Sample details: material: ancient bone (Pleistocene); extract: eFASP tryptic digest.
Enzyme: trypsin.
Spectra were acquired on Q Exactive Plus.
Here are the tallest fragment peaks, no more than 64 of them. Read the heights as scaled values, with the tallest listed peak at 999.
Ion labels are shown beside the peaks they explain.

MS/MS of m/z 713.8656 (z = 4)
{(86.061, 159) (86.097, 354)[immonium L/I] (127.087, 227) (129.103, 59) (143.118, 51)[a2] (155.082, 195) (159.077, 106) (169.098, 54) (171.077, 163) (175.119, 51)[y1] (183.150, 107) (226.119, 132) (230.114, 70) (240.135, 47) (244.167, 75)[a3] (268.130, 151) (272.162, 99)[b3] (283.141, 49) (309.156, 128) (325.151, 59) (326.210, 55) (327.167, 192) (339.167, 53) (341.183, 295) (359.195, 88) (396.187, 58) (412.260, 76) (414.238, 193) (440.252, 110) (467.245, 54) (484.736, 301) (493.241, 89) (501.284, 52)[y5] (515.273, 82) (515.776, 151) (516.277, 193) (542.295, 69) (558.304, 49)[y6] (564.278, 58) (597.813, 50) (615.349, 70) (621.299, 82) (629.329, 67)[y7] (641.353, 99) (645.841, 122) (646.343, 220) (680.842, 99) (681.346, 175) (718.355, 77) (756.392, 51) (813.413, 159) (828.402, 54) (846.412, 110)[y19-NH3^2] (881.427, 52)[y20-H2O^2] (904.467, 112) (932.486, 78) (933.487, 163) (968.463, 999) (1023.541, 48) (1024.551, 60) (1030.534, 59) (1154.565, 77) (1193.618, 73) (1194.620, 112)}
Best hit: GLTGPIGPPGPAGAPGDKGETGPSGPAGPTGAR at M+1, low, 60%
Neutral mass: 2851.433 Da (M+1 peak)